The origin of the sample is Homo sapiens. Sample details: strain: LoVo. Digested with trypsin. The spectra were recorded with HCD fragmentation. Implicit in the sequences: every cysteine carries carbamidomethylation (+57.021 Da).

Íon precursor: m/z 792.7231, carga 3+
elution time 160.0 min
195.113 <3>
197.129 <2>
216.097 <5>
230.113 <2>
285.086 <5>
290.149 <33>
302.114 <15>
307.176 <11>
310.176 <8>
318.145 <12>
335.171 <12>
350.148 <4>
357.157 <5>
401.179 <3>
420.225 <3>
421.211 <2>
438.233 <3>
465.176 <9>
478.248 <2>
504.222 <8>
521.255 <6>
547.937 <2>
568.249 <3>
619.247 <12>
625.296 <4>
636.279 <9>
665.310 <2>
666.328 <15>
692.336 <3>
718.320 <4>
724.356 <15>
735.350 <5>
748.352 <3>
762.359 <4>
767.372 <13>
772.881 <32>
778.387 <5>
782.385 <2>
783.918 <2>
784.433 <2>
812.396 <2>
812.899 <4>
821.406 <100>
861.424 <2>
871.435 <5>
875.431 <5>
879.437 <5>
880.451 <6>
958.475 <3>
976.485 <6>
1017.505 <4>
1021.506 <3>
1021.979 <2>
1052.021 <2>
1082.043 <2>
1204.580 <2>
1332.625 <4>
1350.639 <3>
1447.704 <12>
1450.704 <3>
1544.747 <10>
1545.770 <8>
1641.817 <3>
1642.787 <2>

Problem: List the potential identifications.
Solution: (+43.01)-KYWDVPPPGFEHITPMQYK (prob. 99%)

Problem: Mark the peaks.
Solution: 821.406 [y14²⁺]; 772.881 [y13²⁺]; 666.328 [y5]; 724.356 [y12²⁺]; 302.114 [internal WD]; 767.372 [y6]; 335.171 [b2]; 318.145 [b2-NH3]; 1447.704 [y12]; 619.247 [b4-NH3]; 307.176 [a2]; 1544.747 [y13]; 636.279 [b4]; 465.176 [internal YWD]; 310.176 [y2]; 504.222 [b3-NH3]; 521.255 [b3]; 880.451 [y7]; 735.350 [b5]; 357.157 [internal PMQ]; 718.320 [b5-NH3]; 1017.505 [y8]; 625.296 [internal PPPGFE]; 350.148 [internal YW]; 1332.625 [y11-H2O]; 812.899 [y14-NH3²⁺]; 401.179 [internal WDV]; 1641.817 [y14]; 195.113 [internal PP]; 1021.506 [y17²⁺]; 438.233 [y3]; 568.249 [internal PGFEH]; 420.225 [y3-H2O]; 1350.639 [y11]; 197.129 [internal VP]; 812.396 [y14-H2O²⁺]; 421.211 [y3-NH3]

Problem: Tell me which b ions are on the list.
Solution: b2, b3, b4 and b5.

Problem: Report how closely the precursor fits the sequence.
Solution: theoretical_mz=792.7209; error=+2.8 ppm.

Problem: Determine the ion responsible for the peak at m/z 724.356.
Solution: Assignment for m/z 724.356: y12²⁺, i.e. the last 12 residues (PGFEHITPMQYK), charge 2+.

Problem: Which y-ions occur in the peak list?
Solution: y2, y3, y5, y6, y7, y8, y11, y12, y13, y14 and y17.